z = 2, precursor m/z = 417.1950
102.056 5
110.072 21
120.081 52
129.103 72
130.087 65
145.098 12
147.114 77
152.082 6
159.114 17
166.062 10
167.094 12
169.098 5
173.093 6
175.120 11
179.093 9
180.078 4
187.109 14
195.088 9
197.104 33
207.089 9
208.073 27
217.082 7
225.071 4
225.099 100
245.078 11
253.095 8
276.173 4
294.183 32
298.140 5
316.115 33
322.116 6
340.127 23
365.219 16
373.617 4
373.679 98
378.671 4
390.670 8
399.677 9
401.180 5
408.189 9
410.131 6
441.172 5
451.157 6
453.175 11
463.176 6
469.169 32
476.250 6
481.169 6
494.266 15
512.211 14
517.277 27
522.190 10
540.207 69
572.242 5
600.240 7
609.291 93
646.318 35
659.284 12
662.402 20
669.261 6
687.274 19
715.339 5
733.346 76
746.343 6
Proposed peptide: SHDEAFK
Conf.: 99%
Close rivals: n/a
Calculated monoisotopic mass: 832.3715 Da
Mass error: +4.7 ppm
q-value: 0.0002
Source protein: Enolase (eno, A0A4P6HMR9)
Position in protein: 214-220
Order not shown by the fragments: none
Assigned peaks:
102.056 5 imm. E
110.072 21 imm. H
120.081 52 imm. F
129.103 72 y1-H2O
130.087 65 y1-NH3
145.098 12 unassigned
147.114 77 y1
152.082 6 unassigned
159.114 17 unassigned
166.062 10 unassigned
167.094 12 unassigned
169.098 5 unassigned
173.093 6 unassigned
175.120 11 unassigned
179.093 9 unassigned
180.078 4 unassigned
187.109 14 unassigned
195.088 9 unassigned
197.104 33 a2
207.089 9 b2-H2O
208.073 27 unassigned
217.082 7 internal DE-CO
225.071 4 unassigned
225.099 100 b2
245.078 11 internal DE
253.095 8 internal HD
276.173 4 y2-H2O
294.183 32 y2
298.140 5 unassigned
316.115 33 internal DEA
322.116 6 b3-H2O
340.127 23 b3
365.219 16 y3
373.617 4 unassigned
373.679 98 y6++
378.671 4 unassigned
390.670 8 unassigned
399.677 9 unassigned
401.180 5 unassigned
408.189 9 precursor-H2O++
410.131 6 unassigned
441.172 5 a4
451.157 6 b4-H2O
453.175 11 internal HDEA
463.176 6 unassigned
469.169 32 b4
476.250 6 y4-H2O
481.169 6 unassigned
494.266 15 y4
512.211 14 a5
517.277 27 unassigned
522.190 10 unassigned
540.207 69 b5
572.242 5 unassigned
600.240 7 unassigned
609.291 93 y5
646.318 35 unassigned
659.284 12 a6
662.402 20 unassigned
669.261 6 b6-H2O
687.274 19 b6
715.339 5 unassigned
733.346 76 unassigned
746.343 6 y6

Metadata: Recorded for this sample: material: cells; genotype: wild type; treatment: electron donor: ethanol; dose: 20 mM; medium: sulfate basal medium with cobalt and vitamin B12; time: mid-exponential phase. Proteolysis was carried out with trypsin. Mass spectrometer Orbitrap Exploris 480, fragmentation HCD.